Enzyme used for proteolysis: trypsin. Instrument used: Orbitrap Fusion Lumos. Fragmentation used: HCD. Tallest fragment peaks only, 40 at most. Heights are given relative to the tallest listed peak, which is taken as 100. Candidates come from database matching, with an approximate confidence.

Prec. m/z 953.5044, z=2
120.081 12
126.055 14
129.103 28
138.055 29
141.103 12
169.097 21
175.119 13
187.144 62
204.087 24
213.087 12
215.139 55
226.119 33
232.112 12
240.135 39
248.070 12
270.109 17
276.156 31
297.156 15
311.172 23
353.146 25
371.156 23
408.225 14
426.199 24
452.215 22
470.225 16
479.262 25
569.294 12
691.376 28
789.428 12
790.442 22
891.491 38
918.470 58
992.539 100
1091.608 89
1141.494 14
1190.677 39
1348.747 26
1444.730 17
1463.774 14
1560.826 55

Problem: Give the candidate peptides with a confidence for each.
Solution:
1. TIMPDGTVVTTVTTVQSR, very strong

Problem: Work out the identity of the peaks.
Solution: y1 (175.119), a2 (187.144), int(PD) (213.087), b2 (215.139), int(PDG) (270.109), int(PDGT) (371.156), int(PDGTV) (470.225), int(PDGTVV) (569.294), y6 (691.376), y7 (790.442), y8 (891.491), y9 (992.539), y10 (1091.608), y11 (1190.677), y13 (1348.747), y14 (1463.774), y15 (1560.826)